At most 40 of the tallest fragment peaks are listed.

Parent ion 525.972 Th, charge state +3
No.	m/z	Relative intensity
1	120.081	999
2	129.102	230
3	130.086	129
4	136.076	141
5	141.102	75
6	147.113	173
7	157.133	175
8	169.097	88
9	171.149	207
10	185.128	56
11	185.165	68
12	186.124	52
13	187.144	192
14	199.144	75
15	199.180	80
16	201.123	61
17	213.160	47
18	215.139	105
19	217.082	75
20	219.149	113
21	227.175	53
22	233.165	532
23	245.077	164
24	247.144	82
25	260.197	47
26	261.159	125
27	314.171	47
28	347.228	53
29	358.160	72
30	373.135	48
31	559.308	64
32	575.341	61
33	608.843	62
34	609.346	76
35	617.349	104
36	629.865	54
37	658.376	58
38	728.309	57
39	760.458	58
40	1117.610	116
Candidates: {"FIVVDELK(cam)LDSIK": 0.90}
Modified residues: carbamidomethylation on K8
Calculated mass: 1574.8920 Da
Cleavages seen: 8 of 12
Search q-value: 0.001
Protein: Large ribosomal subunit protein uL4 (rplD, C7GD04)
Neutral mass: 1574.894 Da
Order not fixed by the main ion series: F1-I2, D5-L7, L9-D10
Ions assigned: immonium F 120.081, y1-H2O 129.102, y1-NH3 130.086, y1 147.113, internal-VV-CO 171.149, internal-IV-CO 185.165, internal-VV 199.144, internal-SI 201.123, internal-IV 213.160, internal-DE-CO 217.082, a2 233.165, internal-DE 245.077, y2 260.197, b2 261.159, internal-VVD 314.171, y3 347.228, internal-DEL 358.160, y9++ 559.308, y5 575.341, y10++ 608.843, y10++ M+1 609.346, y11++ 658.376, y6 760.458, y9 1117.610

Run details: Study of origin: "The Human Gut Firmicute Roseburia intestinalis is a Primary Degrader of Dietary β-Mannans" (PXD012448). The sample derives from Roseburia intestinalis L1-82. The study asks how the gut Firmicute Roseburia intestinalis degrades dietary β-mannans. Cultures grown on YCFA with glucose or acetylated galactoglucomannan (AcGGM) as sole carbon source were compared by label-free proteomics of gel-fractionated proteins. Protease for the digest: trypsin. Measured on Q Exactive (HCD).